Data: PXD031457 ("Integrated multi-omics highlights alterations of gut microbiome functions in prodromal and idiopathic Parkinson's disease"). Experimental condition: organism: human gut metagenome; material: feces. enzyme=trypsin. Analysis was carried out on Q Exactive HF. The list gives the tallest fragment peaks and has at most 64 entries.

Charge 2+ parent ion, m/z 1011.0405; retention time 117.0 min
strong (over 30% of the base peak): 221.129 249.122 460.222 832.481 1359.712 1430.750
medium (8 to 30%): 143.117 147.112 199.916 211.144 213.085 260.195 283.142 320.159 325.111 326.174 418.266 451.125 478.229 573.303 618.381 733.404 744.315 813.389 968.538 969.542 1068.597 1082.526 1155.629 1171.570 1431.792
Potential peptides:
1. TFATGIAGFSHVVDSISAIK 99%
Formula: C92H145N23O28; Calculated monoisotopic mass: 2020.0629 Da; Mass error: +1.7 ppm; Share of listed intensity explained: 72%; Backbone bonds with an ion: 13 of 19; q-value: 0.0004
Marked peaks: 147.112 y1, 221.129 a2, 249.122 b2, 260.195 y2, 320.159 b3, 418.266 y4, 460.222 b5-H2O, 478.229 b5, 573.303 b6-H2O, 618.381 y6, 733.404 y7, 832.481 y8, 1068.597 y10, 1155.629 y11, 1171.570 b12-H2O, 1359.712 y13, 1430.750 y14